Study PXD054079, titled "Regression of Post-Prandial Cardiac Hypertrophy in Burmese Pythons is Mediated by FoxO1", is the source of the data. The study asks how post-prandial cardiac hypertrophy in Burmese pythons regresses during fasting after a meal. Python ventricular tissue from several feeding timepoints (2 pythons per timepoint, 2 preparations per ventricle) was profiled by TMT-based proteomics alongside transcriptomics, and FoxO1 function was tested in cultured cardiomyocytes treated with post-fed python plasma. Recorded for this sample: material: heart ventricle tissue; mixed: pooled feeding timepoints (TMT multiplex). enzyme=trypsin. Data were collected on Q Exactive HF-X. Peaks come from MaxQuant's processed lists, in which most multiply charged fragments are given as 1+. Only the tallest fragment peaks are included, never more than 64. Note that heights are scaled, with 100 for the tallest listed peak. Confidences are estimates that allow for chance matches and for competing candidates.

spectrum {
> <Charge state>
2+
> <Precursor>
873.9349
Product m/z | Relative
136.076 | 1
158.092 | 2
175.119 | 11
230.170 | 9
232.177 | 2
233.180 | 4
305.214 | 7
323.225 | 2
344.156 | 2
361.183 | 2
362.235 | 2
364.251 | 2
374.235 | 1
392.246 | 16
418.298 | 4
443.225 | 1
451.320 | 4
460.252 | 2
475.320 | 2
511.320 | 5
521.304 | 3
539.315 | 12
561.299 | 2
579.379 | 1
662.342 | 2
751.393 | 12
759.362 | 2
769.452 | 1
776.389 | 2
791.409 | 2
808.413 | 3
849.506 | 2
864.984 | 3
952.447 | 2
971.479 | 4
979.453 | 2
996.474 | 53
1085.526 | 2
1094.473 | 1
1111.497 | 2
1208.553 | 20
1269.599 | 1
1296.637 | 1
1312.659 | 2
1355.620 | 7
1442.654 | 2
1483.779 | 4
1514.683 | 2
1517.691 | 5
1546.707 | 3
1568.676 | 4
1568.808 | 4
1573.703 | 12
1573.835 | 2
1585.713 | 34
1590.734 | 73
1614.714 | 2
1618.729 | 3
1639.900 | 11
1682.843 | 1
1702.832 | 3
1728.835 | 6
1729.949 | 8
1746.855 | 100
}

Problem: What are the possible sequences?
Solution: (tmtpro)-SFPDGYNTTVGER
Estimated probability: 99%

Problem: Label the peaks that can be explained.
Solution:
  175.119 y1
  361.183 y3
  460.252 y4
  561.299 y5
  662.342 y6
  776.389 y7
  996.474 y9
  1111.497 y10
  1208.553 y11
  1355.620 y12
  392.246 b1
  539.315 b2
  751.393 b4
  808.413 b5
  971.479 b6
  1085.526 b7
  158.092 y1-NH3
  344.156 y3-NH3
  443.225 y4-NH3
  759.362 y7-NH3
  979.453 y9-NH3
  1094.473 y10-NH3
  521.304 b2-H2O
  1269.599 b9-H2O
  364.251 a1
  511.320 a2
  1746.855 p
  136.076 Imm-Y
  305.214 tag ion

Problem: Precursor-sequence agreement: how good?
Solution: The m/z calculates to 873.9345, so the error is +0.4 ppm.

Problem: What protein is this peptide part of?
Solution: Mitochondrial potassium channel ATP-binding subunit (ABCB8, A0A9F2RCT7), residues 576 to 588.

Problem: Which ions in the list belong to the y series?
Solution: y1, y3, y4, y5, y6, y7, y9, y10, y11 and y12.

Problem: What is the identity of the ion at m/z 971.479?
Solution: The ion b6 gives the peak at m/z 971.479; it corresponds to the first 6 residues (SFPDGY), charge 1+.